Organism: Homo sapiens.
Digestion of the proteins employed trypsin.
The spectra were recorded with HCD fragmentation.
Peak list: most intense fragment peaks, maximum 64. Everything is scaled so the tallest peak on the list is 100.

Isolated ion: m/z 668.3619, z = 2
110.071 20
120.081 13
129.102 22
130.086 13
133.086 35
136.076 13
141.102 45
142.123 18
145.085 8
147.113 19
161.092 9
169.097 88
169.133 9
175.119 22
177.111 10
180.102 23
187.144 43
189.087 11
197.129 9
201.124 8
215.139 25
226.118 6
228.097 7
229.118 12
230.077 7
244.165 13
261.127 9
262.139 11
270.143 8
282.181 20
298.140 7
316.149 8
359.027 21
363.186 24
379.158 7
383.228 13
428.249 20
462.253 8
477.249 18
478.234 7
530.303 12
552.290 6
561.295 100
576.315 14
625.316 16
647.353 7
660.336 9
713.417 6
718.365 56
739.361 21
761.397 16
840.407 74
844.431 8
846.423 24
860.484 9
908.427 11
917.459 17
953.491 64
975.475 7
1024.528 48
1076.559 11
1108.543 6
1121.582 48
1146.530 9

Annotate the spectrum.
y_1-H2O	129.102
y_1-NH3	130.086
imm(Y)	136.076
PA-CO internal	141.102
y_1	147.113
PA internal	169.097
a_2	187.144
b_2-H2O	197.129
VT internal	201.124
b_2	215.139
y_2	262.139
TPA internal	270.143
PAI internal	282.181
y_3	363.186
TNY internal	379.158
b_4	383.228
y_4	462.253
y_8++	477.249
y_10-H2O++	552.290
y_10++	561.295
y_5	625.316
PAITNY internal	660.336
y_6	739.361
y_7	840.407
y_8	953.491
y_9	1024.528
y_10	1121.582

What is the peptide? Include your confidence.
1) ITPAITNYVTDK | 99%
Another precursor seems to contribute: IDSLM[Oxidation]NAVGC[Carbamidomethyl]LK (2+, m/z 668.83): b_2 229.118, b_3 316.149, y_5 576.315, y_6 647.353, y_7 761.397, y_8 908.427, y_10 1108.543